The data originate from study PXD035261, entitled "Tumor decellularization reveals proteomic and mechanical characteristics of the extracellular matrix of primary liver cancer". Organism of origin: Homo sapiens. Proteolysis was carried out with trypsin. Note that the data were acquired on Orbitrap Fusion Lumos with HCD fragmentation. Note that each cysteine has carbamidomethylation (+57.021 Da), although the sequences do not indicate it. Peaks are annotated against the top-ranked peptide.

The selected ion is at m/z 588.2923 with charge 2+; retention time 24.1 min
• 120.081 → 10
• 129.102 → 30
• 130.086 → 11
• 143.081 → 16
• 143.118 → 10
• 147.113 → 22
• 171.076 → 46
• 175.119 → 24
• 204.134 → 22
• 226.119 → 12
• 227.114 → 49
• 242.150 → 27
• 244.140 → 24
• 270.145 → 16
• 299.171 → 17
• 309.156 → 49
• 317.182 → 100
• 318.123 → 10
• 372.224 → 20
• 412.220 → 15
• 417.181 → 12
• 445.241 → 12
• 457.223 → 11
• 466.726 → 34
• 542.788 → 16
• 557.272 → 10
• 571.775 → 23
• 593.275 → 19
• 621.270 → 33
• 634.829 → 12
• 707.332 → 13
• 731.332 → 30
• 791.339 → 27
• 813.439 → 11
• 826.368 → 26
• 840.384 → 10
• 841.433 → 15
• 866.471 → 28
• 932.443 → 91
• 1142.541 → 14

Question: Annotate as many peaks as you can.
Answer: y1 +R (175.119); y5 (707.332); y7 +PQ (932.443); y7 2+ (466.726); b2 +SR (244.140); b7 (841.433); y2-NH3 (318.123); b2-NH3 (227.114); b7-H2O 2+ (412.220); a7 (813.439)

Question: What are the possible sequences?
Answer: SRPQLCVCR
P(correct): 98%

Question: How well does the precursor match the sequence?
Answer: Calculated m/z 588.2922 implies an error of +0.1 ppm.